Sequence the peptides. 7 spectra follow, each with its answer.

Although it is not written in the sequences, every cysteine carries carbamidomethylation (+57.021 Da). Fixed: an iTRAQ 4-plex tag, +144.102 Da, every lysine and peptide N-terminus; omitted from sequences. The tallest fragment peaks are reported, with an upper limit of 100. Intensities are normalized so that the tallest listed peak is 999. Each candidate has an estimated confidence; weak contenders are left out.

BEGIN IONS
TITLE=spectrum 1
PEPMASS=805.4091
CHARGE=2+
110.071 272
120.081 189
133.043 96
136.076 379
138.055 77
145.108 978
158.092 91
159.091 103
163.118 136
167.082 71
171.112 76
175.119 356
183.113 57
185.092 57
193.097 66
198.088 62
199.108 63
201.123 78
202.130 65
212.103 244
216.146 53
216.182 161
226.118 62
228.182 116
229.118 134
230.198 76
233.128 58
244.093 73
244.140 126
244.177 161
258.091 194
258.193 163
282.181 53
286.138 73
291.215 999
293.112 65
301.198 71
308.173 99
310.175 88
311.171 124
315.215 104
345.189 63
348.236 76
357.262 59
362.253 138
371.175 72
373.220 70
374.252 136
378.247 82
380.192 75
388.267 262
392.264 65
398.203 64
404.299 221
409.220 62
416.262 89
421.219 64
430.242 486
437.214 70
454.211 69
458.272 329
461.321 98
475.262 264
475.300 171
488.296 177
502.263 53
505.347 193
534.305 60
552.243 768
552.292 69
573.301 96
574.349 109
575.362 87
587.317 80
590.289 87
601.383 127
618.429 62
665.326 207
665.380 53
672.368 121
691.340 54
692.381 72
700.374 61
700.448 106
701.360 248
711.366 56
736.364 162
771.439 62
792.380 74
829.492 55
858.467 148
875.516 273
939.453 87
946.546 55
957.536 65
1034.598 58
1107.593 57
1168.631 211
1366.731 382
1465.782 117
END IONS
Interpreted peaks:
- y1 +K, 291.22
- y3 +M[Oxidation]N, 552.29
- y4 +I, 665.38
- b1 +A, 216.15
- b3 +IE, 458.27
- b4 +D, 573.30
- y3-CH4SO, 488.30
- y4-CH4SO, 601.38
- immonium W, 159.09
- cleaved tag, 145.11
Putative peptide: AIEDADWIM[Oxidation]NK
Estimated confidence: 90%

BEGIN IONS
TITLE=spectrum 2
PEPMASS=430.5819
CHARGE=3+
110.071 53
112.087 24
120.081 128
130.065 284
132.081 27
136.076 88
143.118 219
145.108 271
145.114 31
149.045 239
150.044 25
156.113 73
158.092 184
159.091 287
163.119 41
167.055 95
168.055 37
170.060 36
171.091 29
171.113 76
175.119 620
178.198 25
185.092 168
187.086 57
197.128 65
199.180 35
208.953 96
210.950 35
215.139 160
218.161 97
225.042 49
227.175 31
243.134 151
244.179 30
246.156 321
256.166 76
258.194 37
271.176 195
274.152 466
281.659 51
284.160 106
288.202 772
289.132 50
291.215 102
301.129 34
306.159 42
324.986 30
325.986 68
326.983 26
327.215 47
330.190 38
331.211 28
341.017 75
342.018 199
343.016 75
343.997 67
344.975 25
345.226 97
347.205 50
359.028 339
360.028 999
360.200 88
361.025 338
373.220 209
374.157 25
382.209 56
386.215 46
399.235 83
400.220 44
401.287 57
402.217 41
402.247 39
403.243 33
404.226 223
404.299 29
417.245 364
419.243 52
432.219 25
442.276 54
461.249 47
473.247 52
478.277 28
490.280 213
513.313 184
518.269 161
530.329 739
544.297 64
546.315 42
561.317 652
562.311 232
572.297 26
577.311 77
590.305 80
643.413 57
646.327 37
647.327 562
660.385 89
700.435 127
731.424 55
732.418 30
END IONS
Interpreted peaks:
- y1 +R, 175.12
- y2 +I, 288.20
- y3 +E, 417.25
- y4 +L, 530.33
- y5 +I, 643.41
- y6 +G, 700.44
- b1 +T, 246.16
- b2 +T, 347.21
- b3 +G, 404.23
- b4 +W, 590.31
- b5 +G, 647.33
- y1-NH3, 158.09
- y2-NH3, 271.18
- y3-H2O, 399.24
- y3-NH3, 400.22
- b3-H2O, 386.22
- b4-H2O, 572.30
- a1, 218.16
- a4, 562.31
- internal-GWG, 301.13
- immonium R-NH3, 112.09
- immonium W, 159.09
- cleaved tag, 145.11
Putative peptide: TTGWGILEIR
Estimated confidence: 99%

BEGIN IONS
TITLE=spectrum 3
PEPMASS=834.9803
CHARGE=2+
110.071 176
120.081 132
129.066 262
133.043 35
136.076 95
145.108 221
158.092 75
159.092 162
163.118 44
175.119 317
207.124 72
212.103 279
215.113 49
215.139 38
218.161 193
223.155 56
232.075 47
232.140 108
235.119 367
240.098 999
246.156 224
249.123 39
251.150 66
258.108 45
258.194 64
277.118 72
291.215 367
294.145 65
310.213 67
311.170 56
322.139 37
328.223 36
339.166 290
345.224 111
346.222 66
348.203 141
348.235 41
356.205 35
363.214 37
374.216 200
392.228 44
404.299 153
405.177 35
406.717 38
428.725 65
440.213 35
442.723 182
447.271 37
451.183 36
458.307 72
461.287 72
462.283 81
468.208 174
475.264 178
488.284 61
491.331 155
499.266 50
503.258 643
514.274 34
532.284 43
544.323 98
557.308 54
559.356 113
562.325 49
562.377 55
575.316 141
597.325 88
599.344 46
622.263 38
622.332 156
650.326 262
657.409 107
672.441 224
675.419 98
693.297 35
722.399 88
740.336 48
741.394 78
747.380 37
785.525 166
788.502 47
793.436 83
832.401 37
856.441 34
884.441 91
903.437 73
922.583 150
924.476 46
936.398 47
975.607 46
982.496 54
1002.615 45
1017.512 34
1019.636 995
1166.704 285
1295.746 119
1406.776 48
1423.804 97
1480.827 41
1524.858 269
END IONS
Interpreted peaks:
- y1 +R, 175.12
- y2 +G, 232.14
- y3 +I, 345.22
- y4 +L, 458.31
- y5 +T, 559.36
- y6 +L, 672.44
- y7 +I, 785.53
- y8 +H, 922.58
- y9 +P, 1019.64
- y10 +F, 1166.70
- y11 +E, 1295.75
- y12 +Q, 1423.80
- b1 +T, 246.16
- b2 +Q, 374.22
- b3 +E, 503.26
- b4 +F, 650.33
- b5 +P, 747.38
- b6 +H, 884.44
- b6(2+), 442.72
- b7(2+) +I, 499.27
- y1-NH3, 158.09
- y2-NH3, 215.11
- y9-NH3, 1002.62
- y12-NH3, 1406.78
- b2-H2O, 356.21
- b9-H2O(2+), 597.33
- a1, 218.16
- a2, 346.22
- a3, 475.26
- a4, 622.33
- a6, 856.44
- internal-PH-CO, 207.12
- internal-LT, 215.14
- internal-HI-CO, 223.16
- internal-PH, 235.12
- internal-QE-H2O, 240.10
- internal-EF-CO, 249.12
- internal-HI, 251.15
- internal-QE, 258.11
- internal-EF, 277.12
- internal-ILT-H2O, 310.21
- internal-ILT, 328.22
- internal-PHI, 348.20
- internal-QEF, 405.18
- internal-PHIL, 461.29
- internal-PHILTL, 675.42
- immonium H, 110.07
- immonium F, 120.08
- cleaved tag, 145.11
Putative peptide: TQEFPHILTLIGR
Estimated confidence: 99%

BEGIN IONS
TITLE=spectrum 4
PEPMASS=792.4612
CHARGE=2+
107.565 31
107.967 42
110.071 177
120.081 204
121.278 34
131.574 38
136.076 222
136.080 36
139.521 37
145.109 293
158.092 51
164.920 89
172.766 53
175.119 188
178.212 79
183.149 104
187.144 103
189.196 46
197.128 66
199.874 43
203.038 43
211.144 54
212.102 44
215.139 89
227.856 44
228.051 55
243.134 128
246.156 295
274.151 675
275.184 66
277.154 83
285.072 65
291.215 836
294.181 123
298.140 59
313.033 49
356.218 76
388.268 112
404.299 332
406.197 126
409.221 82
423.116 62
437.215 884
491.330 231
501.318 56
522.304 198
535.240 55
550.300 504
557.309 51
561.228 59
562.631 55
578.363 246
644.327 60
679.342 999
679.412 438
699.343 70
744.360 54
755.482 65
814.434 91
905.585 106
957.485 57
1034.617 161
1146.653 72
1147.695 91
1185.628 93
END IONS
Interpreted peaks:
- y1 +K, 291.22
- y2 +I, 404.30
- y3 +S, 491.33
- y4 +S, 578.36
- y5 +T, 679.41
- y7 +II, 905.59
- y8 +E, 1034.62
- y9 +I, 1147.70
- b1 +E, 274.15
- b2 +Y, 437.22
- b3 +I, 550.30
- b4 +E, 679.34
- a1, 246.16
- a2, 409.22
- a3, 522.30
- internal-IT-CO, 187.14
- internal-IT-H2O, 197.13
- internal-IT, 215.14
- internal-IE, 243.13
- internal-YI, 277.15
- internal-IEI, 356.22
- internal-YIE, 406.20
- immonium Y, 136.08
- cleaved tag, 145.11
Putative peptide: EYIEIITSSIK
Estimated confidence: 99%

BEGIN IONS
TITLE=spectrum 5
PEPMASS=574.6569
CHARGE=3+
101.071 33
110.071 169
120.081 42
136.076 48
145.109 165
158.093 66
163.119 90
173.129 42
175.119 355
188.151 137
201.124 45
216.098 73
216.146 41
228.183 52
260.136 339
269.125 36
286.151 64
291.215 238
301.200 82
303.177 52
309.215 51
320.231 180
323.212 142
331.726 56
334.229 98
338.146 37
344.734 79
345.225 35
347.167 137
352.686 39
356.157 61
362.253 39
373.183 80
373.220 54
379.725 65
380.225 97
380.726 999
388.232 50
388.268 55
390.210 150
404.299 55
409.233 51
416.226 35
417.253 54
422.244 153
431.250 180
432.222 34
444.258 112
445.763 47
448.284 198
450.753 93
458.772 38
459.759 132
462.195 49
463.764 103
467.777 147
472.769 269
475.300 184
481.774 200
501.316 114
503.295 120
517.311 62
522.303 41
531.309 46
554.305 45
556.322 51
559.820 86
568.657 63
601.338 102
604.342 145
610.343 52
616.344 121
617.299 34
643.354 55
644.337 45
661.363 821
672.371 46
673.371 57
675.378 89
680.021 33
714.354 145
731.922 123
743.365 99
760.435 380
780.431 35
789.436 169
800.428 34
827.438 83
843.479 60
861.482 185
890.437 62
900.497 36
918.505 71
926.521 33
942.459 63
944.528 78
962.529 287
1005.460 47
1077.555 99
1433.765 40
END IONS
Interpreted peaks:
- y1 +R, 175.12
- y2 +Q, 303.18
- y3 +S, 390.21
- y4 +L, 503.30
- y5 +T, 604.34
- y6 +G, 661.36
- y10, 1077.56
- y11(2+) +K, 675.38
- y12(2+) +I, 731.92
- b1 +D, 260.14
- b2 +I, 373.22
- b3(2+) +K, 323.21
- b4(2+) +D, 380.73
- b5(2+) +T, 431.25
- b6(2+) +T, 481.77
- b7(2+) +V, 531.31
- b8(2+) +G, 559.82
- b9(2+) +T, 610.34
- y1-NH3, 158.09
- y2-NH3, 286.15
- y3-NH3, 373.18
- y6-H2O, 643.35
- y6-NH3, 644.34
- b5-H2O, 843.48
- b5-H2O(2+), 422.24
- b6-H2O, 944.53
- b6-H2O(2+), 472.77
- b7-H2O(2+), 522.30
- b9-H2O(2+), 601.34
- a2, 345.23
- parent-H2O(3+), 568.66
- parent(2+), 861.48
- internal-TV-CO, 173.13
- internal-TV, 201.12
- internal-SQ, 216.10
- internal-KD, 388.23
- internal-IKD, 501.32
- immonium Q, 101.07
- cleaved tag, 145.11
Putative peptide: DIKDTTVGTLSQR
Estimated confidence: 99%

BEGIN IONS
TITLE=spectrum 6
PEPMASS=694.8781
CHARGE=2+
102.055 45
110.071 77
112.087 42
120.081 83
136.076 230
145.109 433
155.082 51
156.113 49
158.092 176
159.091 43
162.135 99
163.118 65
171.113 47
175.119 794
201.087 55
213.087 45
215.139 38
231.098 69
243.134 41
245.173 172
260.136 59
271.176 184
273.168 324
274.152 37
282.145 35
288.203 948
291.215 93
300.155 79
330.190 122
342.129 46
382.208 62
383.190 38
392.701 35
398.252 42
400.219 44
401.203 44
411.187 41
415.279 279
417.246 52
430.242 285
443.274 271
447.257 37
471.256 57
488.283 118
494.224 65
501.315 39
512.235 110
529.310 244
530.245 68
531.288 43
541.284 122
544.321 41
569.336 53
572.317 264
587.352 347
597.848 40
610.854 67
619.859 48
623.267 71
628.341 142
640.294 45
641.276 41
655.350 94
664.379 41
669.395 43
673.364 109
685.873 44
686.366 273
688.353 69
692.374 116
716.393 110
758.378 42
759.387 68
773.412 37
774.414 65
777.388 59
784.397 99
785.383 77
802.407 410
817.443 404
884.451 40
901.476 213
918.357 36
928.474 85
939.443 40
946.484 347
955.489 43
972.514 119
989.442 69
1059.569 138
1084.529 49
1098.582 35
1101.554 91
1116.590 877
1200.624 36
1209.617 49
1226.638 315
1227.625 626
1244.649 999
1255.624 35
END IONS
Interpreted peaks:
- y1 +R, 175.12
- y2 +L, 288.20
- y3 +E, 417.25
- y4 +A, 488.28
- y5 +V, 587.35
- y6 +E, 716.39
- y7 +T, 817.44
- y8 +E, 946.48
- y9 +L, 1059.57
- y10 +G, 1116.59
- b1 +Q, 273.17
- b2 +G, 330.19
- b3 +L, 443.27
- b4 +E, 572.32
- b5 +T, 673.36
- b6 +E, 802.41
- b7 +V, 901.48
- b8 +A, 972.51
- b9 +E, 1101.55
- y1-NH3, 158.09
- y2-NH3, 271.18
- y3-NH3, 400.22
- y4-NH3, 471.26
- y5-H2O, 569.34
- y8-H2O, 928.47
- y10-H2O, 1098.58
- b5-H2O, 655.35
- b6-H2O, 784.40
- b6-NH3, 785.38
- b7-NH3, 884.45
- b8-NH3, 955.49
- b9-NH3, 1084.53
- a1, 245.17
- a3, 415.28
- a4, 544.32
- a6, 774.41
- parent-H2O(2+), 685.87
- parent-NH3(2+), 686.37
- internal-GL, 171.11
- internal-AE, 201.09
- internal-ET-H2O, 213.09
- internal-LE-CO, 215.14
- internal-ET, 231.10
- internal-LE, 243.13
- internal-GLE-H2O, 282.15
- internal-GLE, 300.16
- internal-GLET, 401.20
- immonium E, 102.06
- immonium R-NH3, 112.09
- cleaved tag, 145.11
Putative peptide: QGLETEVAELR
Estimated confidence: 99%

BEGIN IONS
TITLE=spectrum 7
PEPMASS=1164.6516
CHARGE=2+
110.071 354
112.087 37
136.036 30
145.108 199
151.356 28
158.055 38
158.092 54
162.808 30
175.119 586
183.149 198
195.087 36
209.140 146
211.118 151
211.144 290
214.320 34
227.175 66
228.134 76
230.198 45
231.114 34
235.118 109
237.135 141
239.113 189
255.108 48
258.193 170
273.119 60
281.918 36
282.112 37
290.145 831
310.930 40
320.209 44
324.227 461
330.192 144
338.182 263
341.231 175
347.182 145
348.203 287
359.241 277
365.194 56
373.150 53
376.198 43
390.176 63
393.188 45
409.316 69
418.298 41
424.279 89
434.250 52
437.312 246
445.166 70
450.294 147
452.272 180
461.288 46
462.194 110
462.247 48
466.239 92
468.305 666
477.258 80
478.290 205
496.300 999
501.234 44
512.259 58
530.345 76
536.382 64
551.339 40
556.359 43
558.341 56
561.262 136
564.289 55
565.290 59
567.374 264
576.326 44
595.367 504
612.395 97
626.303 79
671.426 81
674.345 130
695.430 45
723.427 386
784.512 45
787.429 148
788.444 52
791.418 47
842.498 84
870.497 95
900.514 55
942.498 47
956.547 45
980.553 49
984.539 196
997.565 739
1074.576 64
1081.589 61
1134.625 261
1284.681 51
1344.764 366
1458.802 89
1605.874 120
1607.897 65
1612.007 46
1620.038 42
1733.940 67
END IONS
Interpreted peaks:
- y1 +R, 175.12
- y2 +D, 290.15
- y4 +GD, 462.19
- y5 +V, 561.26
- y6 +I, 674.35
- y7 +I, 787.43
- y8 +I, 900.51
- y9 +P, 997.57
- y10 +H, 1134.63
- y12 +PI, 1344.76
- y13 +N, 1458.80
- y14 +F, 1605.87
- y15 +Q, 1733.94
- b1 +I, 258.19
- b2 +T, 359.24
- b3 +H, 496.30
- b4 +V, 595.37
- b5 +Q, 723.43
- b6 +F, 870.50
- b7 +N, 984.54
- b8 +P, 1081.59
- y1-NH3, 158.09
- y2-NH3, 273.12
- y4-NH3, 445.17
- b2-H2O, 341.23
- b3-H2O, 478.29
- a1, 230.20
- a3, 468.31
- a4, 567.37
- a5, 695.43
- a6, 842.50
- a7, 956.55
- internal-PI-CO, 183.15
- internal-HV-CO, 209.14
- internal-TH-CO, 211.12
- internal-PI, 211.14
- internal-II, 227.18
- internal-VQ, 228.13
- internal-HP, 235.12
- internal-HV, 237.14
- internal-TH, 239.11
- internal-PII, 324.23
- internal-THV, 338.18
- internal-PIH, 348.20
- internal-HVQ, 365.19
- internal-QFN, 390.18
- internal-PIII, 437.31
- internal-IHPI, 461.29
- internal-NPIH, 462.25
- internal-THVQ, 466.24
- internal-HVQF, 512.26
- internal-PIIIV, 536.38
- internal-PIHPI, 558.34
- internal-PIHPII, 671.43
- immonium H, 110.07
- immonium R-NH3, 112.09
- cleaved tag, 145.11
Putative peptide: ITHVQFNPIHPIIIVGDDR
Estimated confidence: 99%

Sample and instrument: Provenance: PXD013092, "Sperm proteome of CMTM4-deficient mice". The sample material stems from Mus musculus. Conditions of this sample: material: sperm; itraq mix: Cmtm4 knockout and wild type. The digestion used trypsin. The mass spectrometer was Q Exactive.